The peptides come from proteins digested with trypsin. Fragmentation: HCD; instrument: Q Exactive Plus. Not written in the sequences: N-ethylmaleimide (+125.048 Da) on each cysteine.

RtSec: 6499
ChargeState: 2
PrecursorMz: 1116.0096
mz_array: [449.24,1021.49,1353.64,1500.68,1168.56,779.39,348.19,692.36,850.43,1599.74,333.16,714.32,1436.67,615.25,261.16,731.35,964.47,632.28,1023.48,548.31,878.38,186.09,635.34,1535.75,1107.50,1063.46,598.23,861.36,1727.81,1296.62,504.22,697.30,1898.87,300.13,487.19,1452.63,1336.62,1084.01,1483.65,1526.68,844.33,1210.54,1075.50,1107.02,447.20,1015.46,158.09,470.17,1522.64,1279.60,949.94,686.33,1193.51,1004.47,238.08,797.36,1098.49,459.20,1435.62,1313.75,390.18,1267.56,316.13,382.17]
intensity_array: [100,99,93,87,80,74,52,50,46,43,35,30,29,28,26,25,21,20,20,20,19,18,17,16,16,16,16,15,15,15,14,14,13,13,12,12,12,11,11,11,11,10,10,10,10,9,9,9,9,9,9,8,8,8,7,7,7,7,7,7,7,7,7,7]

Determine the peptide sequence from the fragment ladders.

The precursor, m/z 1116.0096 with charge state 2+, has neutral mass 2230.005 Da.

The y-ion series, read from the C-terminus, with a start of 19.018 (water plus a proton):
y2 261.16: +242.14 = possibly E + L/I, or K + N
y3 348.19: +87.03 = S
y4 449.24: +101.05 = T
y5 548.31: +99.07 = V
y6 635.34: +87.03 = S
y7 692.36: +57.02 = G
y8 779.39: +87.03 = S
y9 850.43: +71.04 = A
y10 964.47: +114.04 = N
y11 1021.49: +57.02 = G
y12 1168.56: +147.07 = F
y13 1296.62: +128.06 = Q
y14 1353.64: +57.02 = G
y15 1500.68: +147.04 = M(+15.99)
y16 1599.74: +99.06 = V
y17 1727.81: +128.07 = Q
y19 1898.87: +171.06 = possibly G + N
Whole peptide (MH+) minus the last y ion: 332.14 = a stretch that the mass alone does not identify

b ladder as read from the N-terminus, with a proton (1.007) as the base:
b2 186.09: +185.08 = possibly A + N, or G + Q
b3 333.16: +147.07 = F
b4 390.18: +57.02 = G
b5 504.22: +114.04 = N
b6 632.28: +128.06 = Q
b7 731.35: +99.07 = V
b8 878.38: +147.03 = M(+15.99)
b10 1063.46: +185.08 = possibly A + N, or G + Q
b11 1210.54: +147.08 = F
b12 1267.56: +57.02 = G
b14 1452.63: +185.07 = possibly A + N, or G + Q

The steps fix <185.08>FGNQVM[Oxidation]GQFGNASGSVTS<242.14>, where a mass stands for residues that they leave open.

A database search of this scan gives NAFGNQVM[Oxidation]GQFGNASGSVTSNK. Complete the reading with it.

Gap 185.08 -> NA (185.080)
Gap 242.14 -> NK (242.138)
Whole peptide: calculated 2230.007 Da, measured 2230.005.

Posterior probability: 99%
Ions assigned: 158.09 is a2; 186.09 is b2; 261.16 is y2; 300.13 is internal GNQ; 316.13 is b3-NH3; 333.16 is b3; 348.19 is y3; 390.18 is b4; 447.20 is internal FGNQ; 449.24 is y4; 487.19 is b5-NH3; 504.22 is b5; 548.31 is y5; 615.25 is b6-NH3; 632.28 is b6; 635.34 is y6; 692.36 is y7; 714.32 is b7-NH3; 731.35 is b7; 779.39 is y8; 850.43 is y9; 861.36 is b8-NH3; 878.38 is b8; 949.94 is y19²⁺; 964.47 is y10; 1004.47 is y11-NH3; 1021.49 is y11; 1023.48 is y20²⁺; 1063.46 is b10; 1084.01 is p-CH4SO²⁺; 1107.02 is p-H2O²⁺; 1107.50 is p-NH3²⁺; 1168.56 is y12; 1193.51 is b11-NH3; 1210.54 is b11; 1267.56 is b12; 1279.60 is y13-NH3; 1296.62 is y13; 1336.62 is y14-NH3; 1353.64 is y14; 1435.62 is b14-NH3; 1436.67 is y15-CH4SO; 1452.63 is b14; 1483.65 is y15-NH3; 1500.68 is y15; 1522.64 is b15-NH3; 1535.75 is y16-CH4SO; 1599.74 is y16; 1727.81 is y17; 1898.87 is y19